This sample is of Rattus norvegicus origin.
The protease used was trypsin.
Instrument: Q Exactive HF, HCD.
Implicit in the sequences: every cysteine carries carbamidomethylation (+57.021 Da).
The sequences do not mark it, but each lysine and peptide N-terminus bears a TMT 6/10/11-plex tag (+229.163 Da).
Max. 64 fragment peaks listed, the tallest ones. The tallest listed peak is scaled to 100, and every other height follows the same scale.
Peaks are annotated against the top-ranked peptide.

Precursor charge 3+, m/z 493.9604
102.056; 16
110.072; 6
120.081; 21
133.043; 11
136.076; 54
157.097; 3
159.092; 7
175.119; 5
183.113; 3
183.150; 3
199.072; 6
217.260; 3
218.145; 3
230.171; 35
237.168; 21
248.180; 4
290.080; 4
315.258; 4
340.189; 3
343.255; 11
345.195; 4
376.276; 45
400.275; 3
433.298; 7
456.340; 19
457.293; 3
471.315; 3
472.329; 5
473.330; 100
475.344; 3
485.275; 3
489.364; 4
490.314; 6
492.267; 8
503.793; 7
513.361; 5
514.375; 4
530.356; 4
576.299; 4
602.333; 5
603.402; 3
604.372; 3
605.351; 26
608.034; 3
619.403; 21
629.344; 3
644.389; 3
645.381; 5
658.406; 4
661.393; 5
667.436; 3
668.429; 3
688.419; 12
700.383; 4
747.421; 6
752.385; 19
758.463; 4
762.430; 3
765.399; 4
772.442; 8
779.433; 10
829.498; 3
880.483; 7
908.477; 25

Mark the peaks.
| m/z | ion |
|---|---|
| 102.06 | E immonium |
| 133.04 | C(cam) immonium |
| 136.08 | Y immonium |
| 230.17 | tag ion |
| 237.17 | y2(2+) |
| 290.08 | internal CE |
| 315.26 | a1 |
| 343.26 | b1 |
| 376.28 | y1 |
| 456.34 | b2 |
| 473.33 | y2 |
| 619.40 | b3 |
| 779.43 | b4 |
| 880.48 | a5 |
| 908.48 | b5 |

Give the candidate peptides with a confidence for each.
ILYCEVPK
Conf.: 0.99

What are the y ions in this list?
y1 and y2.

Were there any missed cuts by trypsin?
It has none.